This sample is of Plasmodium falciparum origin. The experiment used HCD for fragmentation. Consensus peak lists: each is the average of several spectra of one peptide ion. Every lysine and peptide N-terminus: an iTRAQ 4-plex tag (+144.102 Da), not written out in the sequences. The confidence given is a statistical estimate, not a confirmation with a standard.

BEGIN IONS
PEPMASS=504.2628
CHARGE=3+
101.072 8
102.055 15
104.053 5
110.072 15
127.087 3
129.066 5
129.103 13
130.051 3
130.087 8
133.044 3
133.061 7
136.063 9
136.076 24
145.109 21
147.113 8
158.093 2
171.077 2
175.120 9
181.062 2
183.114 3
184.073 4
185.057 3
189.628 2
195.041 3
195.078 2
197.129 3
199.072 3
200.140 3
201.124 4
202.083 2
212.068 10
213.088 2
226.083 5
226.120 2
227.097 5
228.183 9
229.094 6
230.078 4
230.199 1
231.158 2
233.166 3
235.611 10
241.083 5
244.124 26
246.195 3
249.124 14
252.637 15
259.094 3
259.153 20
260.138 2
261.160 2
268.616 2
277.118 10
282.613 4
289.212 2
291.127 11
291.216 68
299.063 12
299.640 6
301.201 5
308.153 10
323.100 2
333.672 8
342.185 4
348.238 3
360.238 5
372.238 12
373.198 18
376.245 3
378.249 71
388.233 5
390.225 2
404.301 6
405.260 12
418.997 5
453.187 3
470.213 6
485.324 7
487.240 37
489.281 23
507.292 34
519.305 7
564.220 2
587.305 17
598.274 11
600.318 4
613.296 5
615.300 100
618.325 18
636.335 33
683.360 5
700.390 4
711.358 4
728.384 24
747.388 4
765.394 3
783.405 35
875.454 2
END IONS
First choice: NNNQIFEESK (near certain)
Chemical formula: C59[13C]6H103N17[15N]2O22
Calculated monoisotopic mass: 1509.7667 Da
Backbone bonds with an ion: 9 of 9
Residues the ladder does not order: none
Marked peaks:
imm(Q)	101.072
imm(E)	102.055
whole tag	145.109
y2^2	189.628
NN internal	229.094
a1	231.158
IF-CO internal	233.166
EE-H2O internal	241.083
FE-CO internal	249.124
EE internal	259.094
b1	259.153
IF internal	261.160
FE internal	277.118
y1	291.216
y7^3	342.185
y2-H2O	360.238
b2	373.198
y2	378.249
b3-NH3	470.213
b3	487.240
y3-H2O	489.281
y3	507.292
a4	587.305
b4-NH3	598.274
b4	615.300
y4-H2O	618.325
y4	636.335
a5	700.390
b5-NH3	711.358
b5	728.384
y5-H2O	765.394
y5	783.405
b6	875.454